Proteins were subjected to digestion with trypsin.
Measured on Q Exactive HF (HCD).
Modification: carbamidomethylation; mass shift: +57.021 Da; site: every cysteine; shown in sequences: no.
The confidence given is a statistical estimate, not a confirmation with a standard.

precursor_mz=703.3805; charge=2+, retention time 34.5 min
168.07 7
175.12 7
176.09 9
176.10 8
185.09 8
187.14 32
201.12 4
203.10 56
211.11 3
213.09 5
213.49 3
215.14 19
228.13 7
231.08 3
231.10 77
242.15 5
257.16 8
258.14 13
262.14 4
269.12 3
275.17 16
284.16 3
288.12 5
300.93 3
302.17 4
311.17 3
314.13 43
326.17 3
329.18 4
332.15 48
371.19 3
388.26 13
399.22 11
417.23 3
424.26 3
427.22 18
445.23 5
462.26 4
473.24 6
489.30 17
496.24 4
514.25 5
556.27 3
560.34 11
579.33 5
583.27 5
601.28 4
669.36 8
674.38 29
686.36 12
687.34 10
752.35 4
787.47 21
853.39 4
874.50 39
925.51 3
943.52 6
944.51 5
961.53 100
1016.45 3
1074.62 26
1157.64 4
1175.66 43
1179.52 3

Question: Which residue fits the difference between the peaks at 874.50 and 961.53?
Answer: The match is serine (S): gap 87.03, residue mass 87.03.

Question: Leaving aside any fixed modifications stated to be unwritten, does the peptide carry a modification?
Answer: Negative.

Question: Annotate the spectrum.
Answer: 275.17 [y(2) +QK] | 388.26 [y(3) +I] | 489.30 [y(4) +T] | 560.34 [y(5) +A] | 674.38 [y(6) +N] | 787.47 [y(7) +I] | 874.50 [y(8) +S] | 961.53 [y(9) +S] | 1074.62 [y(10) +L] | 1175.66 [y(11) +T] | 231.10 [b(2) +TE] | 332.15 [b(3) +T] | 445.23 [b(4) +L] | 257.16 [y(2)-H2O] | 258.14 [y(2)-NH3] | 329.18 [y(6)-NH3^2] | 943.52 [y(9)-H2O] | 944.51 [y(9)-NH3] | 1157.64 [y(11)-H2O] | 579.33 [y(11)-H2O^2] | 213.09 [b(2)-H2O] | 314.13 [b(3)-H2O] | 427.22 [b(4)-H2O] | 514.25 [b(5)-H2O] | 601.28 [b(6)-H2O] | 203.10 [a(2)] | 417.23 [a(4)] | 187.14 [int(TL-CO)] | 201.12 [int(LS)] | 215.14 [int(TL)] | 228.13 [int(IN)] | 242.15 [int(IQ)] | 284.16 [int(TLS-H2O)] | 302.17 [int(TLS)]

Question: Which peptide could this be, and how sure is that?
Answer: TETLSSINATIQK
ID confidence: confident, 99%

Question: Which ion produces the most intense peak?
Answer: m/z 961.53: y(9), the last 9 residues (SSINATIQK), charge 1+.

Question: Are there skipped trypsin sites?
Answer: Count: 0.

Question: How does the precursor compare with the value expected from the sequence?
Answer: theoretical_mz=703.3803; error=+0.3 ppm.

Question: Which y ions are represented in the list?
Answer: y2, y3, y4, y5, y6, y7, y8, y9, y10 and y11.